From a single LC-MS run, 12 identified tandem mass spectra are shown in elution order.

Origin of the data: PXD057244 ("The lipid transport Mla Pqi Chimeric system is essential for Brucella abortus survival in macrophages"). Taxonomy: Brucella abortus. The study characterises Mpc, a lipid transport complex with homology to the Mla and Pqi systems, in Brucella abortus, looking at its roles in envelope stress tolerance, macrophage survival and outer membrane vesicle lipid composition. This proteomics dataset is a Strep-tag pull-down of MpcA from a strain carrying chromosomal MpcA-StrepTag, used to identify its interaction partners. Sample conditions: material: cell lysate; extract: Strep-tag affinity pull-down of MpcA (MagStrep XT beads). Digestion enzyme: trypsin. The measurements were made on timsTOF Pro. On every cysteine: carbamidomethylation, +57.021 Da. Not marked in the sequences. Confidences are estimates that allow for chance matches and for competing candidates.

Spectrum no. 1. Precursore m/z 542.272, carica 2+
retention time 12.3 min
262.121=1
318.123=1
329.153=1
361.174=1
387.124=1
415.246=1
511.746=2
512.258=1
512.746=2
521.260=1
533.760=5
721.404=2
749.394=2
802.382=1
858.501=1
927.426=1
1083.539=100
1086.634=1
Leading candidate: RFGVTSTCR [90%]
Intensity explained: 89%
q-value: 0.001
Taxon: Brucella abortus
Residues whose order the peaks leave open: F2-T5, S6-T7, C8-R9
Peak assignments: [(262.121, "y4(2+)"), (318.123, "y2-NH3"), (533.760, "p-NH3(2+)"), (721.404, "a7"), (749.394, "b7"), (927.426, "y8"), (1083.539, "p")]

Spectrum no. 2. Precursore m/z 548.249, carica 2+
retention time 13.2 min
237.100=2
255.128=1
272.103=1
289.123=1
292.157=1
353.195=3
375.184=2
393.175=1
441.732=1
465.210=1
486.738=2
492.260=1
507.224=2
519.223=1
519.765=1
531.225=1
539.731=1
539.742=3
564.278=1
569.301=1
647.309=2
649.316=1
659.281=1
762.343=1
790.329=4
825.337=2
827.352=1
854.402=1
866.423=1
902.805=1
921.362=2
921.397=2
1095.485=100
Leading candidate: NRVECMMR [90%]
Intensity explained: 77%
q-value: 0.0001
Taxon: Brucella abortus
Residues whose order the peaks leave open: N1-R2, V3-C5
Peak assignments: [(353.195, "b3-NH3"), (539.731, "p-NH3(2+)"), (659.281, "b5"), (762.343, "a6"), (790.329, "b6"), (825.337, "y6"), (921.362, "b7"), (1095.485, "p")]

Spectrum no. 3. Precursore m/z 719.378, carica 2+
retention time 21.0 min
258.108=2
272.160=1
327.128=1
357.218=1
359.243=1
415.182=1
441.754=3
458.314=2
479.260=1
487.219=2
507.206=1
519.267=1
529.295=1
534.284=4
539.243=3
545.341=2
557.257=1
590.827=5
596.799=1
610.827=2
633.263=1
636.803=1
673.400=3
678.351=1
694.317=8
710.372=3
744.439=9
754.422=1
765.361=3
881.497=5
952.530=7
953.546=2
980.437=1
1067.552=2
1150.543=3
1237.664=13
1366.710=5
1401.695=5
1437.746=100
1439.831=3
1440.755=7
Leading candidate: AEGLDAHAQSVAIR [99%]
Intensity explained: 85%
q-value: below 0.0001
Taxon: Brucella abortus
Residues whose order the peaks leave open: I13-R14
Peak assignments: [(258.108, "b3"), (359.243, "y3"), (415.182, "int(EGLD)"), (458.314, "y4"), (534.284, "y10(2+)"), (539.243, "b6-H2O"), (545.341, "y5"), (557.257, "b6"), (590.827, "y11(2+)"), (610.827, "y12-NH3(2+)"), (673.400, "y6"), (694.317, "b7"), (710.372, "p-H2O(2+)"), (744.439, "y7"), (765.361, "b8"), (881.497, "y8"), (952.530, "y9"), (980.437, "b10"), (1067.552, "y10"), (1150.543, "b12"), (1237.664, "y12"), (1366.710, "y13"), (1437.746, "p")]

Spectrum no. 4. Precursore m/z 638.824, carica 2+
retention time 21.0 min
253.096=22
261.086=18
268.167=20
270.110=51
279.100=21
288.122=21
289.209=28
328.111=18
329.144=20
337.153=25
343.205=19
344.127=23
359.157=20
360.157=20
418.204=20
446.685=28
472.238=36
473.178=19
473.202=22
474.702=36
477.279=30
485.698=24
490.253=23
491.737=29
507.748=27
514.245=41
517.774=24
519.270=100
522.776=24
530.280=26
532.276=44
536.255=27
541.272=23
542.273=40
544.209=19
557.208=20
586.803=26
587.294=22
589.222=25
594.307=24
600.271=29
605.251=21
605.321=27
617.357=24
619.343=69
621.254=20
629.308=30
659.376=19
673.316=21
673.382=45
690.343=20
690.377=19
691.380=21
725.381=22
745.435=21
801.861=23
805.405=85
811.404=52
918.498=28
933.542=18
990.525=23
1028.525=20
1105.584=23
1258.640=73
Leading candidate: ATDALDAVGNTTK [90%]
Intensity explained: 19%
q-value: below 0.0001
Taxon: Brucella abortus
Residues whose order the peaks leave open: A1-D3, V8-K13
Peak assignments: [(270.110, "b3-H2O"), (288.122, "b3"), (359.157, "b4"), (472.238, "b5"), (594.307, "y12-H2O(2+)"), (619.343, "y6"), (690.377, "y7"), (805.405, "y8"), (918.498, "y9")]

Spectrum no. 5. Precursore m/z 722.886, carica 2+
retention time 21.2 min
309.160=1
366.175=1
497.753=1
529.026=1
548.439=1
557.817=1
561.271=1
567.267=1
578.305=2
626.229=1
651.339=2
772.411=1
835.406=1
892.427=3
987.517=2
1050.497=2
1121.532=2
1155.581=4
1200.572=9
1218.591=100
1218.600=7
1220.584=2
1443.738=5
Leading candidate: LIPAGTGGM(ox)TNQIR [90%]
Intensity explained: 78%
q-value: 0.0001
Taxon: Brucella abortus
Residues whose order the peaks leave open: G5-T6, G8-R14
Peak assignments: [(561.271, "y11(2+)"), (835.406, "y7"), (892.427, "y8"), (1050.497, "y10"), (1121.532, "y11"), (1200.572, "y12-H2O"), (1218.591, "y12")]

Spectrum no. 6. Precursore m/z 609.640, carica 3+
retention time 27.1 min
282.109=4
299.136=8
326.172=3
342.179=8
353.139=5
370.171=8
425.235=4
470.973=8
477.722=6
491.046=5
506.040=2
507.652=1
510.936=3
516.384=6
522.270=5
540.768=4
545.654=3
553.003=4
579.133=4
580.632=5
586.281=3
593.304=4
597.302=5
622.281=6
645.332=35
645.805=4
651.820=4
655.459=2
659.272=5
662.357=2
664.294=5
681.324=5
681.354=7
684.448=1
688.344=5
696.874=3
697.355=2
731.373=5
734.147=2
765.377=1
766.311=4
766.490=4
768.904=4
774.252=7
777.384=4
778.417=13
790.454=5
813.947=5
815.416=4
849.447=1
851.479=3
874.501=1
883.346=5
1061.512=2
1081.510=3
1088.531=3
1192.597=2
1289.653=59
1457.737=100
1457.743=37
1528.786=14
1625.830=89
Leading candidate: SNPAPAPLDDAGKAEFAR [99%]
Intensity explained: 65%
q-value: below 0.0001
Taxon: Brucella abortus
Residues whose order the peaks leave open: P5-A6, L8-D10, G12-K13, E15-R18
Peak assignments: [(282.109, "b3-NH3"), (299.136, "b3"), (326.172, "int(PLD)"), (342.179, "a4"), (353.139, "b4-NH3"), (370.171, "b4"), (425.235, "y8(2+)"), (522.270, "y4"), (580.632, "y17(3+)"), (593.304, "y5"), (645.332, "y12(2+)"), (731.373, "b8-NH3"), (778.417, "y7"), (849.447, "y8"), (1061.512, "y10-H2O"), (1192.597, "y11"), (1289.653, "y12"), (1457.737, "y14"), (1528.786, "y15"), (1625.830, "y16")]

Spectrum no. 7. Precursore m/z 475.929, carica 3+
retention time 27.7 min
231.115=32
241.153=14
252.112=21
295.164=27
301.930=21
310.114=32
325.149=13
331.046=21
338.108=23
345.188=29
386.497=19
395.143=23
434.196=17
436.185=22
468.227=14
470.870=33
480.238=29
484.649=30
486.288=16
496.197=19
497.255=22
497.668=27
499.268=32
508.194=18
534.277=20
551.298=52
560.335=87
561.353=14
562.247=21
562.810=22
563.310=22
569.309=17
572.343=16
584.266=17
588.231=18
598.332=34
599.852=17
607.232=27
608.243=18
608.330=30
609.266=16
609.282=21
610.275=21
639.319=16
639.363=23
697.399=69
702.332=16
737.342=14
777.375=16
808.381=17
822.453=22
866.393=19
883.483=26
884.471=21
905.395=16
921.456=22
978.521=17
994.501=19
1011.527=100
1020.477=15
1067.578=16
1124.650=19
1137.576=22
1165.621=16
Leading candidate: MVALQWHGDLKK [99%]
Intensity explained: 35%
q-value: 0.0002
Taxon: Brucella abortus
Residues whose order the peaks leave open: M1-V2, G8-K12
Peak assignments: [(231.115, "b2"), (310.114, "int(HGD)"), (486.288, "y4-NH3"), (497.255, "y8-H2O(2+)"), (499.268, "int(ALQW)"), (560.335, "y5"), (562.810, "y9(2+)"), (563.310, "y9(2+) 13C"), (598.332, "y10(2+)"), (639.363, "y11-NH3(2+)"), (697.399, "y6"), (883.483, "y7"), (994.501, "y8-NH3"), (1011.527, "y8"), (1020.477, "b9-H2O")]

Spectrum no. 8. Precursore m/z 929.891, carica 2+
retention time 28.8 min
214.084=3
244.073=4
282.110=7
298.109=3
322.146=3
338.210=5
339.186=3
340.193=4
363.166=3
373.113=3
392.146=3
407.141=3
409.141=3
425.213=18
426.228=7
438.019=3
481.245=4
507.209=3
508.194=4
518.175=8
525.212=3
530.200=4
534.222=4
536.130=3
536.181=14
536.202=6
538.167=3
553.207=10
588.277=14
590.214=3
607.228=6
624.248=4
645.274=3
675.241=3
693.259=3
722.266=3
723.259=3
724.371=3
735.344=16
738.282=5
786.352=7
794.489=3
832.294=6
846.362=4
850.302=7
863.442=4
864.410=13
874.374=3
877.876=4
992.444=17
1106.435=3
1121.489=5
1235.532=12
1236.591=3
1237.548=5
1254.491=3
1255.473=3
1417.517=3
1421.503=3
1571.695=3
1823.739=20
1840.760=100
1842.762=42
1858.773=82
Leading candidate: QCTYANEEQFYSYR [99%]
Intensity explained: 39%
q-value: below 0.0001
Taxon: Brucella abortus
Residues whose order the peaks leave open: Q1-Y4, E8-Q9, S12-R14
Peak assignments: [(373.113, "b3-NH3"), (425.213, "y3"), (525.212, "a4"), (534.222, "int(EEQF)"), (536.181, "b4-NH3"), (553.207, "b4"), (588.277, "y4"), (624.248, "b5"), (645.274, "y10-NH3(2+)"), (735.344, "y5"), (738.282, "b6"), (850.302, "b7-NH3"), (992.444, "y7"), (1121.489, "y8"), (1235.532, "y9"), (1858.773, "p")]

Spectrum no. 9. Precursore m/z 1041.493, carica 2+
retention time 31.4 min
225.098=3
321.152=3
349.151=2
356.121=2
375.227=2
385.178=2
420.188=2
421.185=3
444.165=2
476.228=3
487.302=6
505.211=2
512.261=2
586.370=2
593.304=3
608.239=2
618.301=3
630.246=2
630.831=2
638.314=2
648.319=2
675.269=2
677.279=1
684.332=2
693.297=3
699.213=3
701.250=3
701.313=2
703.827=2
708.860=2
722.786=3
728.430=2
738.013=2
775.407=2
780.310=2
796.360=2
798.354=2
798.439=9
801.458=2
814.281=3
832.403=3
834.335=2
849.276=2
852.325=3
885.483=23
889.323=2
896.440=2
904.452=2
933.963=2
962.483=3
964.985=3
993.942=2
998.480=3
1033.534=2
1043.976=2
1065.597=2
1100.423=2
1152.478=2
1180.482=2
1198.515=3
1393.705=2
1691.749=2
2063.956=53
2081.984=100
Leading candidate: ANYATGNCM(ox)VVSPDVGGVVR [90%]
Intensity explained: 49%
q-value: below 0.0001
Taxon: Brucella abortus
Residues whose order the peaks leave open: A1-Y3, T5-C8, M9-V11, P13-D14, G16-R20
Peak assignments: [(321.152, "a3"), (349.151, "b3"), (420.188, "b4"), (487.302, "y5"), (586.370, "y6"), (675.269, "b7-NH3"), (798.439, "y8"), (834.335, "b8-H2O"), (852.325, "b8"), (885.483, "y9"), (1065.597, "y11-H2O"), (1180.482, "b11-NH3"), (2081.984, "p")]

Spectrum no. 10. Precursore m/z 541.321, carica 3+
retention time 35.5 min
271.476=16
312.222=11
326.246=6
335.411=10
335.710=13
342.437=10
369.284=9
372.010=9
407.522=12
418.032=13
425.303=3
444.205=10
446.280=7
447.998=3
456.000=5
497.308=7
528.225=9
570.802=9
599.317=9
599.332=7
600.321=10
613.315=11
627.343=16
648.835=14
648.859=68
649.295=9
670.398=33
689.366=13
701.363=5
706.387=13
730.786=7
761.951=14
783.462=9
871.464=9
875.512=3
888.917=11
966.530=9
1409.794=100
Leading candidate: VILVGNLGADPEIRR [90%]
Intensity explained: 47%
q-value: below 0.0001
Taxon: Brucella abortus
Residues whose order the peaks leave open: N6-D10, P11-R15
Peak assignments: [(326.246, "b3"), (335.710, "y5(2+)"), (570.802, "y10(2+)"), (599.317, "y11(2+)"), (648.859, "y12(2+)"), (670.398, "y5"), (761.951, "y14(2+)"), (1409.794, "y13")]

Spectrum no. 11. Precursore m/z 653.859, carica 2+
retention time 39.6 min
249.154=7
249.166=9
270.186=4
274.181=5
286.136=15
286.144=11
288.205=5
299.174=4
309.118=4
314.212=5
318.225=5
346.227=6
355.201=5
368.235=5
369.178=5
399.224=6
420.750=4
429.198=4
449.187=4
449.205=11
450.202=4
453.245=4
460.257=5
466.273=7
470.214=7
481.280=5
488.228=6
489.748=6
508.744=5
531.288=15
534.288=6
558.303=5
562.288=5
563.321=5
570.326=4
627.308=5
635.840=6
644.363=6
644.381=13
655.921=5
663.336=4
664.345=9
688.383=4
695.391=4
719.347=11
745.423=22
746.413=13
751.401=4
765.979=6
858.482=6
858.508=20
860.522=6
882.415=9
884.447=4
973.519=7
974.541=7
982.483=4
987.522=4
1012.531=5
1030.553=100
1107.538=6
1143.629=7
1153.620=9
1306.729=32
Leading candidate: YLGDITLADGIR [99%]
Intensity explained: 42%
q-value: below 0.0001
Taxon: Brucella abortus
Residues whose order the peaks leave open: D9-G10, I11-R12
Peak assignments: [(288.205, "y2"), (399.224, "int(LGDI)"), (420.750, "y8-H2O(2+)"), (449.205, "b4"), (460.257, "y4"), (531.288, "y5"), (562.288, "b5"), (563.321, "y11-H2O(2+)"), (644.381, "y6"), (663.336, "b6"), (745.423, "y7"), (858.508, "y8"), (973.519, "y9"), (1012.531, "y10-H2O"), (1030.553, "y10"), (1143.629, "y11")]

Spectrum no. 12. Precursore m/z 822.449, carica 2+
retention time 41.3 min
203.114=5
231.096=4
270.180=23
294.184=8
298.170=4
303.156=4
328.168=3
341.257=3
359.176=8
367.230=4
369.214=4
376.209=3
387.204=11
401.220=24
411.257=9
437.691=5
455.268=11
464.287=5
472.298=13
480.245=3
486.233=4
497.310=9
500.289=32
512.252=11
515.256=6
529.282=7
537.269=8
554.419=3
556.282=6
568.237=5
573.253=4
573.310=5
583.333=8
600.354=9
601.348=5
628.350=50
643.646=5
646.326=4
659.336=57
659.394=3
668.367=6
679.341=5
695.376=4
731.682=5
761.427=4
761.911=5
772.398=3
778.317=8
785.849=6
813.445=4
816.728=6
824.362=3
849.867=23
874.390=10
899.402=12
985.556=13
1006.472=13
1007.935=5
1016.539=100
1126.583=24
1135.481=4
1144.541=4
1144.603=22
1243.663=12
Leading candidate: VGIMVQPFIPQSAEK [90%]
Intensity explained: 57%
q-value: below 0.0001
Taxon: Brucella abortus
Residues whose order the peaks leave open: V1-I3, P7-I9, P10-K15
Peak assignments: [(270.180, "b3"), (359.176, "int(MVQ)"), (401.220, "b4"), (455.268, "int(PFIP)"), (500.289, "b5"), (600.354, "a6"), (628.350, "b6"), (659.336, "y6"), (679.341, "y12-NH3(2+)"), (813.445, "p-H2O(2+)"), (985.556, "b9"), (1016.539, "y9"), (1126.583, "y10-H2O"), (1144.603, "y10"), (1243.663, "y11")]